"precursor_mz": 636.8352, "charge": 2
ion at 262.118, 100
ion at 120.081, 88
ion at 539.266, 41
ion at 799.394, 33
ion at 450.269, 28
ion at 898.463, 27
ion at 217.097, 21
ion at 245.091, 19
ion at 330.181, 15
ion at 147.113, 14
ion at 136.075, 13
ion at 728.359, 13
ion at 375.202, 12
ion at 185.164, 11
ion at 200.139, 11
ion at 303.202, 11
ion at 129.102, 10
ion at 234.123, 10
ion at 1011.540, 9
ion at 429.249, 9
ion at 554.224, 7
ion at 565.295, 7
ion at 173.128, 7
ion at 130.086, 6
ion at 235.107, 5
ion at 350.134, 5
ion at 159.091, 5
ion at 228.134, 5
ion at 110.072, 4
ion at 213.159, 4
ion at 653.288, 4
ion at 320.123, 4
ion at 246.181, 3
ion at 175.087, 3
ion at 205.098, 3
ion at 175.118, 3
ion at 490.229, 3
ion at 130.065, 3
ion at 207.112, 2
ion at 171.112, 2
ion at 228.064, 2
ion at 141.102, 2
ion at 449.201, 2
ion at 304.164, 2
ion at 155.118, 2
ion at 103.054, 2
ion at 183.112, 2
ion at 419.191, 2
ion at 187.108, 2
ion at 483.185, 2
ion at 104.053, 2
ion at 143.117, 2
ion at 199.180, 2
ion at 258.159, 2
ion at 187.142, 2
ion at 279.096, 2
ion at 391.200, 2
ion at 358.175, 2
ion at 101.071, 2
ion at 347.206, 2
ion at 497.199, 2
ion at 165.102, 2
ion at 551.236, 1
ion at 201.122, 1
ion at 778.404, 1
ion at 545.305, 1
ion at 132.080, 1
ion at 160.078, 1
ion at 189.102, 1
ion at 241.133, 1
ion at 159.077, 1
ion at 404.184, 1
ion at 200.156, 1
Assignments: 120.081 [immonium F]; 129.102 [y1-18]; 130.086 [y1-17]; 136.075 [immonium Y]; 143.117 [int VA-28]; 147.113 [y1]; 171.112 [int VA]; 185.164 [int IV-28]; 200.139 [int NI-28]; 205.098 [int FG]; 207.112 [int AY-28]; 213.159 [int IV]; 228.134 [int NI]; 234.123 [a2]; 235.107 [int AY]; 245.091 [b2-17]; 246.181 [y2]; 262.118 [b2]; 279.096 [int YD]; 303.202 [y3]; 304.164 [int FGV]; 320.123 [int DFG]; 347.206 [a3]; 350.134 [int AYD]; 358.175 [b3-17]; 375.202 [b3]; 391.200 [y7-18(2+)]; 419.191 [int DFGV]; 449.201 [int VAYD]; 450.269 [y4]; 483.185 [int YDFG]; 497.199 [int AYDF]; 545.305 [b5]; 565.295 [y5]; 728.359 [y6]; 799.394 [y7]; 898.463 [y8]; 1011.540 [y9]
Best match: FNIVAYDFGVK
Match probability: 99%
Mass error: +0.6 ppm
Cleavages seen: 9 of 10
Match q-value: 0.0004
Precursor neutral mass: 1271.656 Da
Order not shown by the fragments: F1-N2

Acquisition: Digest: trypsin. Source instrument: Q Exactive. Multiply charged fragments may be listed at their singly charged m/z, since the data were charge-deconvoluted.